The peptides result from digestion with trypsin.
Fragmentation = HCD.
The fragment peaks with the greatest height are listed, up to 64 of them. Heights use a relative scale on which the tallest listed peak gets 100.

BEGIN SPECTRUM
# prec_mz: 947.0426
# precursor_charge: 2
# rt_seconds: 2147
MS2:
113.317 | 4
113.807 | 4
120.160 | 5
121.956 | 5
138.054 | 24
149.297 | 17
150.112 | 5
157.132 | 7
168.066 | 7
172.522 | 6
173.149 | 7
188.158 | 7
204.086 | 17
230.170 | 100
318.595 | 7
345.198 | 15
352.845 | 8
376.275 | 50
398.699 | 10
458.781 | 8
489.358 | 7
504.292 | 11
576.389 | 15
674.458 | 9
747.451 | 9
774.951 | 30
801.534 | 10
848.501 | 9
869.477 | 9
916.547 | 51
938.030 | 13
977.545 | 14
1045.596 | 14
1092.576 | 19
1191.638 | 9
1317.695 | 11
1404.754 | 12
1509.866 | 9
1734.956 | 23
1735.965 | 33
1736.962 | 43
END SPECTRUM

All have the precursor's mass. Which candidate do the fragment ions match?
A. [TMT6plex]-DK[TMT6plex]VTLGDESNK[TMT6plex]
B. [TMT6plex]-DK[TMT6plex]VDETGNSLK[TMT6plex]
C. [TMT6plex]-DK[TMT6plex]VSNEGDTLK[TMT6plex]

Option B, [TMT6plex]-DK[TMT6plex]VDETGNSLK[TMT6plex].

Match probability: 0.90
Fragment ions:
mz,ion
230.170,intact tag
345.198,b1
376.275,y1
489.358,y2
576.389,y3
674.458,a2
747.451,y5
774.951,y10(2+)
801.534,b3
848.501,y6
916.547,b4
938.030,precursor-H2O(2+)
977.545,y7
1045.596,b5
1092.576,y8
1191.638,y9
1317.695,b8
1404.754,b9